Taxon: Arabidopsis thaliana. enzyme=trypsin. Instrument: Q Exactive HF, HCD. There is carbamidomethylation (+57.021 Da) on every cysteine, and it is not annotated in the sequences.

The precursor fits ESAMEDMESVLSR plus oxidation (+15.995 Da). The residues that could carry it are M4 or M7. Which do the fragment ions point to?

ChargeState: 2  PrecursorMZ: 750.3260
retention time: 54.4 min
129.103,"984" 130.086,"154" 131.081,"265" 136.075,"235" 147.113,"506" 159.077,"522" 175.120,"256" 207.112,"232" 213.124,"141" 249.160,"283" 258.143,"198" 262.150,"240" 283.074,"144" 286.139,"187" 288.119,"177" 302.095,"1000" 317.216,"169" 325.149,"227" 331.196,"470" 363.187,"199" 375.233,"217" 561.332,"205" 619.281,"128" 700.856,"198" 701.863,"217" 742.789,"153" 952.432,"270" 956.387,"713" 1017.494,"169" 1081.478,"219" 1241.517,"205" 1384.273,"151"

The ion evidence from y8 at 952.432 and y9 at 1081.478 matches a modified M7 and not a modification on M4. M7 is the modified position, so the peptide reads ESAMEDM[Oxidation]ESVLSR.

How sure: 90%
Fragment annotation: {"952.432": "y8", "175.120": "y1", "262.150": "y2", "1081.478": "y9", "375.233": "y3", "561.332": "y5", "288.119": "b3"}